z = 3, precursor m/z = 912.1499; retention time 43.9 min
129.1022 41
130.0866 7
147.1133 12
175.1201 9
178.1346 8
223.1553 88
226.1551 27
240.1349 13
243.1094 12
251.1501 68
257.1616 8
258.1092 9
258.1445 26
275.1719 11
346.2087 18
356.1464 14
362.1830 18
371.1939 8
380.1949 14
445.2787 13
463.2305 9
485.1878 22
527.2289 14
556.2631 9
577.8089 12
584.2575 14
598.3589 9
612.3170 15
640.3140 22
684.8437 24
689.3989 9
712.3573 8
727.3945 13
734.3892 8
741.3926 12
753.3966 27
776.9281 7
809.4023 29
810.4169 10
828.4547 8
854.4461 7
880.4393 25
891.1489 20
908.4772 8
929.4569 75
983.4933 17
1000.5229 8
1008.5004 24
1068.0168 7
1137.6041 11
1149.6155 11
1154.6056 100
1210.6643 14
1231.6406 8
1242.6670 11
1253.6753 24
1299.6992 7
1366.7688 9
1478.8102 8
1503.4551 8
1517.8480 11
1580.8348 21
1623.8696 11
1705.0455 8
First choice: HIEM[Oxidation]ILTEKEQIVPKPEEEVAQK
Posterior probability: 99%
Calculated mass: 2733.4259 Da | Mass error: +0.7 ppm | Share of listed intensity explained: 72% | Protein match: Large ribosomal subunit protein uL22 (RPL17, P18621) | Position in protein: 145-167 | Taxon: Homo sapiens | Precursor neutral mass: 2733.428 Da | Order taken from the database: H1-I2, E10-Q11, P14-K15, P16-E19
Interpreted peaks:
129.1022 41 y1-H2O
130.0866 7 y1-NH3
147.1133 12 y1
175.1201 9 ?
178.1346 8 ?
223.1553 88 a2
226.1551 27 int PK
240.1349 13 ?
243.1094 12 ?
251.1501 68 b2
257.1616 8 y2-H2O
258.1092 9 int EQ
258.1445 26 y2-NH3
275.1719 11 y2
346.2087 18 y3
356.1464 14 int PEE
362.1830 18 b3-H2O
371.1939 8 int EQI
380.1949 14 b3
445.2787 13 y4
463.2305 9 b4-CH4SO
485.1878 22 int PEEE
527.2289 14 b4
556.2631 9 ?
577.8089 12 y10++
584.2575 14 int PEEEV
598.3589 9 ?
612.3170 15 a5
640.3140 22 b5
684.8437 24 b11++
689.3989 9 b6-CH4SO
712.3573 8 ?
727.3945 13 ?
734.3892 8 ?
741.3926 12 b12++
753.3966 27 b6
776.9281 7 ?
809.4023 29 ?
810.4169 10 ?
828.4547 8 ?
854.4461 7 b7
880.4393 25 ?
891.1489 20 ?
908.4772 8 ?
929.4569 75 y8
983.4933 17 b8
1000.5229 8 ?
1008.5004 24 ?
1068.0168 7 ?
1137.6041 11 ?
1149.6155 11 ?
1154.6056 100 y10
1210.6643 14 ?
1231.6406 8 ?
1242.6670 11 y21++
1253.6753 24 y11
1299.6992 7 ?
1366.7688 9 y12
1478.8102 8 ?
1503.4551 8 ?
1517.8480 11 ?
1580.8348 21 b13
1623.8696 11 y14
1705.0455 8 ?

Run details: Material from Homo sapiens was analysed. Recorded for this sample: clinical group: histologically normal; time: fetal; material: ovary; extract: basic reversed-phase peptide fractionation; method: basic reversed-phase fractionation, LTQ Orbitrap Elite; fraction: 09. MS/MS fragmentation: HCD.